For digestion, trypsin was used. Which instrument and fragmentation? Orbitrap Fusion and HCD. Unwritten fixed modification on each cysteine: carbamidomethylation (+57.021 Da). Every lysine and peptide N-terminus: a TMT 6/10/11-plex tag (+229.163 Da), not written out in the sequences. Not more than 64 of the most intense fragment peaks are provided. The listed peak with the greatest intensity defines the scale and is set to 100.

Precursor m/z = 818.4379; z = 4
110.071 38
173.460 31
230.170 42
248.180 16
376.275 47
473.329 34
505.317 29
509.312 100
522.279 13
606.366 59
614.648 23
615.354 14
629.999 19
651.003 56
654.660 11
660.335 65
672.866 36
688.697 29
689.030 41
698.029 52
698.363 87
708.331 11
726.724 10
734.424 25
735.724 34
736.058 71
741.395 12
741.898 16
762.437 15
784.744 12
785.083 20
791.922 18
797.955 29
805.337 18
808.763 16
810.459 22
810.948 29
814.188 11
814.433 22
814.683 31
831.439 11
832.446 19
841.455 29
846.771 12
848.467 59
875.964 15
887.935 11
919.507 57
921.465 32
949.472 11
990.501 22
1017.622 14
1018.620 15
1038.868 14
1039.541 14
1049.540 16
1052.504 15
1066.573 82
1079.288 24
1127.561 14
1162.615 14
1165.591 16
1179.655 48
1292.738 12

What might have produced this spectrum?
AIMKDPDDHTVCHLLFANQTEK
Reliability: near certain, 99%

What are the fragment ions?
{"imm. H": 110.071, "tag ion": 230.170, "y1": 376.275, "y2": 505.317, "b5²⁺": 509.312, "y3": 606.366, "b12³⁺": 614.648, "b7²⁺": 615.354, "b13³⁺": 660.335, "b8²⁺": 672.866, "b14³⁺": 698.029, "b14³⁺ isotope": 698.363, "y4": 734.424, "b15³⁺": 735.724, "b15³⁺ isotope": 736.058, "b9²⁺": 741.395, "b9²⁺ isotope": 741.898, "b16³⁺": 784.744, "b16³⁺ isotope": 785.083, "b10²⁺": 791.922, "y5-NH3": 831.439, "b11-H2O²⁺": 832.446, "b11²⁺": 841.455, "y5": 848.467, "y6": 919.507, "b12²⁺": 921.465, "b5": 1017.622, "b5 isotope": 1018.620, "y7-NH3": 1049.540, "y7": 1066.573, "y17²⁺": 1127.561, "y8": 1179.655, "y9": 1292.738}

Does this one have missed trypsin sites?
Cleavage was missed after K4, for a total of 1.

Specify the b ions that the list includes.
b5, b7, b8, b9, b10, b11, b12, b13, b14, b15 and b16.